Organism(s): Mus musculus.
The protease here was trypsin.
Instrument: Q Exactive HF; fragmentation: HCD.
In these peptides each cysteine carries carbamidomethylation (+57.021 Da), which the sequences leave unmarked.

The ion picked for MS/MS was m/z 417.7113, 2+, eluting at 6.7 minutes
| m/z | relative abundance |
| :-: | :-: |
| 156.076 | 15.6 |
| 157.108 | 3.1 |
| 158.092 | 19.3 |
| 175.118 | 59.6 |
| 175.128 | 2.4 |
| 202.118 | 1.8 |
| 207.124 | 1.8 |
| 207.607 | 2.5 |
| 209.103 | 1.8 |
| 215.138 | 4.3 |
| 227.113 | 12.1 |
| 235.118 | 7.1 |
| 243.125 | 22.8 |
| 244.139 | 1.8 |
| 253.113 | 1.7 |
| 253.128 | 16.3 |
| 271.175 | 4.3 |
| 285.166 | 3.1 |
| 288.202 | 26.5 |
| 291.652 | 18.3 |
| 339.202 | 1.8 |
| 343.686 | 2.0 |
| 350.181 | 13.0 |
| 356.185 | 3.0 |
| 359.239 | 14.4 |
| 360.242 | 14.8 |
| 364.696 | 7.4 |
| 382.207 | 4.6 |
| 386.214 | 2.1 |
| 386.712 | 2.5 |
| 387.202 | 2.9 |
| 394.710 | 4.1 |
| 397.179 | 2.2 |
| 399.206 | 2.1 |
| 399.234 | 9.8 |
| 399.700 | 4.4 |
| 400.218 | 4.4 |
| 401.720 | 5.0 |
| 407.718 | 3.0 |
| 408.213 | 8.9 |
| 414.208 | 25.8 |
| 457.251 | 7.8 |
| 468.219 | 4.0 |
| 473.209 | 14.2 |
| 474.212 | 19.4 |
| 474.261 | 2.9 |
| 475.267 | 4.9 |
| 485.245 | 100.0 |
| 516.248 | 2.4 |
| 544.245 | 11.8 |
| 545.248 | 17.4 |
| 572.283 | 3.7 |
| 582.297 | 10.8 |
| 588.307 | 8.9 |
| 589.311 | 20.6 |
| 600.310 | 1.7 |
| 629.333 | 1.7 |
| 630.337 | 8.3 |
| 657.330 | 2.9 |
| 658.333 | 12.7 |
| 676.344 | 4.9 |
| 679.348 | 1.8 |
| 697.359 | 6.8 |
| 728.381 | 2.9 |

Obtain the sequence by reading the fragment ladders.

The precursor sits at m/z 417.7113 with charge 2+, so the neutral mass is 833.408 Da.

The y ladder begins at 19.018 (water plus a proton) and is read from the C-terminus:
y1 156.076: +137.058 = H
y2 253.128: +97.052 = P
y3 350.181: +97.053 = P
From the final y ion to the whole peptide (MH+): 484.23 = residues not identified by this step

Starting from a proton (1.007), the b series reads from the N-terminus:
b2 285.166: +284.159 = a gap that fits Q + R (order open)
b3 414.208: +129.042 = E
b4 485.245: +71.037 = A
b5 582.297: +97.052 = P
b6 679.348: +97.051 = P
Gap from the last b ion to MH+ - H2O: 137.06 = H

That gives (284.159 Da)EAPPH; these steps do not settle the rest.

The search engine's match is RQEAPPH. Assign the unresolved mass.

The gap of 284.159 is RQ, calculated 284.160.
Peptide mass: 833.414 Da (calculated).

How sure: fairly high
Labelled peaks: 156.076 is y1, 235.118 is y2-H2O, 243.125 is b4++, 253.128 is y2, 285.166 is b2, 291.652 is b5++, 350.181 is y3, 386.214 is a3, 397.179 is b3-NH3, 414.208 is b3, 457.251 is a4, 468.219 is b4-NH3, 485.245 is b4, 582.297 is b5, 679.348 is b6